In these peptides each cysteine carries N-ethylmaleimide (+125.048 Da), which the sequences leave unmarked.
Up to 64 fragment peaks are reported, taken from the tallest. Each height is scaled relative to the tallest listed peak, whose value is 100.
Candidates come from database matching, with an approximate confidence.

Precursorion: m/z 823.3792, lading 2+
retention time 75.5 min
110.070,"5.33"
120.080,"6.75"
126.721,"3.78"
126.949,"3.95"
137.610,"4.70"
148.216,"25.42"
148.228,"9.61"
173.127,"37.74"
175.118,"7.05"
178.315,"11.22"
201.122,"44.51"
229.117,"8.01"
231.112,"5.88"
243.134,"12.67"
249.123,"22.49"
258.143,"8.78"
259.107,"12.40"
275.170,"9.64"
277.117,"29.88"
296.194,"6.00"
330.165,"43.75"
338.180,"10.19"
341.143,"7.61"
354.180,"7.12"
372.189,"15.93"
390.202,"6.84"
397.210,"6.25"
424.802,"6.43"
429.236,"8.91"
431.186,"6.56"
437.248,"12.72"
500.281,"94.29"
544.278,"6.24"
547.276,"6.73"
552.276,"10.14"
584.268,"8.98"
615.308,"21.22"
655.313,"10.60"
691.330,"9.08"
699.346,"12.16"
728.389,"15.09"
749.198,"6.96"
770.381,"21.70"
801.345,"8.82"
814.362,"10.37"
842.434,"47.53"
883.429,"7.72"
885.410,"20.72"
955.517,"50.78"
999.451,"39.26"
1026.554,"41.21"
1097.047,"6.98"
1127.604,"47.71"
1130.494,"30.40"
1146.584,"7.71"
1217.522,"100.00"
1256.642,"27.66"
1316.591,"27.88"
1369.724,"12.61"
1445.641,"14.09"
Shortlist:
1. SLEVSMNDAFDVYR, 99%
Chemical formula: C71H108N18O25S | Precursor mass error: -0.9 ppm | Measured neutral mass: 1644.744 Da | Order not shown by the fragments: S1-L2
Assignments: 175.118 = y1, 338.180 = y2, 437.248 = y3, 552.276 = y4, 699.346 = y5, 770.381 = y6, 885.410 = y7, 999.451 = y8, 1130.494 = y9, 1217.522 = y10, 1316.591 = y11, 1445.641 = y12, 201.122 = b2, 330.165 = b3, 429.236 = b4, 173.127 = a2, 229.117 = int(EV), 243.134 = int(LE), 120.080 = imm(F)
Looks chimeric with: EFLETALNIDPQQK [z=2] - 275.170 = y2, 277.117 = b2, 390.202 = b3, 500.281 = y4, 615.308 = y5, 691.330 = b6, 728.389 = y6, 842.434 = y7, 955.517 = y8, 1026.554 = y9, 1127.604 = y10, 1256.642 = y11, 1369.724 = y12

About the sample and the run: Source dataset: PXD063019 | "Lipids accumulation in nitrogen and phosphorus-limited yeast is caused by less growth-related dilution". Organisms in this study: Yarrowia lipolytica and Rhodotorula toruloides. The sample: strain: IFO0880; material: cells; method: label-free data-dependent acquisition, Orbitrap Fusion Lumos. Peptides were produced with trypsin as the protease. Ions fragmented via HCD.